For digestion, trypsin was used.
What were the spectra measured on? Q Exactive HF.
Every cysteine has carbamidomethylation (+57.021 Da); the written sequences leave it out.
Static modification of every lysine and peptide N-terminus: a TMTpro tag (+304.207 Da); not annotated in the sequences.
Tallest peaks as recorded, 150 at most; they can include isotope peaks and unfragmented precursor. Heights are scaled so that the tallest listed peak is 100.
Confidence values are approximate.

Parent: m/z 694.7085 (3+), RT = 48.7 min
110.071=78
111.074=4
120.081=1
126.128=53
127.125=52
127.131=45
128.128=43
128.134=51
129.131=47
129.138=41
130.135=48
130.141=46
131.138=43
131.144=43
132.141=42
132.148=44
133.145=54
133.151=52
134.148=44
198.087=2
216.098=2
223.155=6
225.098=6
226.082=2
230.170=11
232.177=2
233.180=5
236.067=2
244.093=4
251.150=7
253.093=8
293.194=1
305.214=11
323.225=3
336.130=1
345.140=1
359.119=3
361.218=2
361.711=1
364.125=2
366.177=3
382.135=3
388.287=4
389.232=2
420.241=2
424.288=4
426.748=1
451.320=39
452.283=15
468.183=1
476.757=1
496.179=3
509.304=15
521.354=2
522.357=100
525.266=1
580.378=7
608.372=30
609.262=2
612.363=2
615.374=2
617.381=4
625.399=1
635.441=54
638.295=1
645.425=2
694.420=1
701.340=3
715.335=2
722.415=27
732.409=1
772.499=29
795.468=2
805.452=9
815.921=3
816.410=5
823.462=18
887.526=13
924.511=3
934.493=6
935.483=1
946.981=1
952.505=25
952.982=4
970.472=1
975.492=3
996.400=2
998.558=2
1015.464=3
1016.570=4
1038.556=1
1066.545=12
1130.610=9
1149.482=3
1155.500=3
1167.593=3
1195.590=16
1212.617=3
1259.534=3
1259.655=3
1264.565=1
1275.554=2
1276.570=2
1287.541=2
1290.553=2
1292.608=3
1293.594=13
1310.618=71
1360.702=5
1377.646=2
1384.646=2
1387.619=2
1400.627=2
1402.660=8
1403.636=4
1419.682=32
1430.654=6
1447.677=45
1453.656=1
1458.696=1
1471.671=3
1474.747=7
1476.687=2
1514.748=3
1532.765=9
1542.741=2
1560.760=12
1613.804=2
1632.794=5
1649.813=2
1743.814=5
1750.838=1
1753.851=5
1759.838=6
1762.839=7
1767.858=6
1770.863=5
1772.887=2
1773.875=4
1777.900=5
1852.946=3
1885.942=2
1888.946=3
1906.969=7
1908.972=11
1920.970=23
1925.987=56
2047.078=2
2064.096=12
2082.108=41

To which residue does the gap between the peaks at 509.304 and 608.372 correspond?
Taking the difference yields 99.068, in agreement with valine (V), residue mass 99.068.

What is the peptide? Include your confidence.
FGVNTENEDHLAK (confidence 0.99)

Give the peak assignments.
{"451.320": "y1", "522.357": "y2", "635.441": "y3", "772.499": "y4", "887.526": "y5", "1016.570": "y6", "1130.610": "y7", "1259.655": "y8", "1360.702": "y9", "1474.747": "y10", "815.921": "y12 2+", "452.283": "b1", "509.304": "b2", "608.372": "b3", "722.415": "b4", "823.462": "b5", "952.505": "b6", "1066.545": "b7", "1195.590": "b8", "1310.618": "b9", "1447.677": "b10", "1560.760": "b11", "816.410": "b12 2+", "998.558": "y6-H2O", "805.452": "b5-H2O", "934.493": "b6-H2O", "935.483": "b6-NH3", "1292.608": "b9-H2O", "1293.594": "b9-NH3", "1430.654": "b10-NH3", "715.335": "b10-H2O 2+", "1542.741": "b11-H2O", "424.288": "a1", "580.378": "a3", "694.420": "a4", "795.468": "a5", "924.511": "a6", "1038.556": "a7", "1167.593": "a8", "1419.682": "a10", "1532.765": "a11", "2082.108": "prec", "198.087": "NT-H2O internal", "216.098": "NT internal", "223.155": "HL-CO internal", "225.098": "DH-CO internal", "226.082": "EN-H2O internal", "244.093": "EN internal", "251.150": "HL internal", "253.093": "DH internal", "345.140": "NTE internal", "359.119": "NED internal", "364.125": "EDH-H2O internal", "366.177": "DHL internal", "382.135": "EDH internal", "496.179": "NEDH internal", "110.071": "imm H", "120.081": "imm F", "305.214": "whole tag", "126.128": "reporter ion", "127.125": "reporter ion", "127.131": "reporter ion", "128.128": "reporter ion", "128.134": "reporter ion", "129.131": "reporter ion", "129.138": "reporter ion", "130.135": "reporter ion", "130.141": "reporter ion", "131.138": "reporter ion", "131.144": "reporter ion", "132.141": "reporter ion", "132.148": "reporter ion", "133.145": "reporter ion", "133.151": "reporter ion", "134.148": "reporter ion", "111.074": "imm H 13C"}

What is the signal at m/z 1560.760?
At m/z 1560.760 the ion is b11, which denotes the first 11 residues (FGVNTENEDHL), charge 1+.